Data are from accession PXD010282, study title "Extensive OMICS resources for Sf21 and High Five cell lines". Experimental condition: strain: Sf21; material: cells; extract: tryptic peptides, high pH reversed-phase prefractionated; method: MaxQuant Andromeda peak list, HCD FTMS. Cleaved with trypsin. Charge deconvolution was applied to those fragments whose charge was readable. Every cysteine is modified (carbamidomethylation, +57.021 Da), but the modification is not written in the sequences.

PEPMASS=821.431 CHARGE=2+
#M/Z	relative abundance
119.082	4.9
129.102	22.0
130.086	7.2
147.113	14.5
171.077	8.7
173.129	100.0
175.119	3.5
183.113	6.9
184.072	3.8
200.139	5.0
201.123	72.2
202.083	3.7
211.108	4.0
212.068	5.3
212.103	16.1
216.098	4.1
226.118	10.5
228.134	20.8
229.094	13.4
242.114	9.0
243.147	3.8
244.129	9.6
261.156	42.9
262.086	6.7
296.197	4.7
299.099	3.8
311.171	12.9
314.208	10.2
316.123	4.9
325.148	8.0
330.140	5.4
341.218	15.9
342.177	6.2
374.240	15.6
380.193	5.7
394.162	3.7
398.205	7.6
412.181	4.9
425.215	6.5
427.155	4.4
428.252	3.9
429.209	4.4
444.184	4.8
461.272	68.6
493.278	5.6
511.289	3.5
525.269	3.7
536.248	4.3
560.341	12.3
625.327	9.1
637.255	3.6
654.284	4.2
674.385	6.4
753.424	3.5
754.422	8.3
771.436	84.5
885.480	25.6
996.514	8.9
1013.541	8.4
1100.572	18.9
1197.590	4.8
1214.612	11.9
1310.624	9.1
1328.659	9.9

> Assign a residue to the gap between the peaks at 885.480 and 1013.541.
Subtraction gives 128.061, which matches the residue mass of glutamine (Q) (128.059).

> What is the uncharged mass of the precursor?
Evaluating 2 × (m/z − 1.00728) gives 1640.847 Da.

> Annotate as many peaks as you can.
y1 +K = 147.113, y2 +N = 261.156, y3 +L = 374.240, y4 +S = 461.272, y5 +V = 560.341, y6 +N = 674.385, y7 +P = 771.436, y8 +N = 885.480, y9 +Q = 1013.541, y10 +S = 1100.572, y11 +N = 1214.612, y12 +N = 1328.659, b2 +SI = 201.123, b3 +L = 314.208, b4 +N = 428.252, y1-H2O = 129.102, y1-NH3 = 130.086, y2-H2O = 243.147, y2-NH3 = 244.129, y7-H2O = 753.424, y9-NH3 = 996.514, y11-NH3 = 1197.590, b2-H2O = 183.113, b3-H2O = 296.197, b5-NH3 = 525.269, a2 = 173.129, int NS-H2O = 184.072, int LN-CO = 200.139, int NS = 202.083, int NP = 212.103, int SQ = 216.098, int LN = 228.134, int NN = 229.094, int PNV = 311.171, int NNS = 316.123, int NSQ = 330.140, int ILN = 341.218, int LNN = 342.177, int PNVS = 398.205, int NPNV = 425.215, int LNNS = 429.209, int NNSQ = 444.184, int PNVSL = 511.289, int PNVSLN = 625.327

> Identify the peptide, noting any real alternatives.
SILNNSQNPNVSLNK
P(correct): 99%

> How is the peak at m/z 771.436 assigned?
The peak at m/z 771.436 belongs to y7, i.e. the last 7 residues (PNVSLNK), charge 1+.

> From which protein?
SFRICE_023454 (SFRICE_023454, A0A2H1VXP1, Spodoptera frugiperda), residues 490 to 504; number of other genes with the same peptide: 1.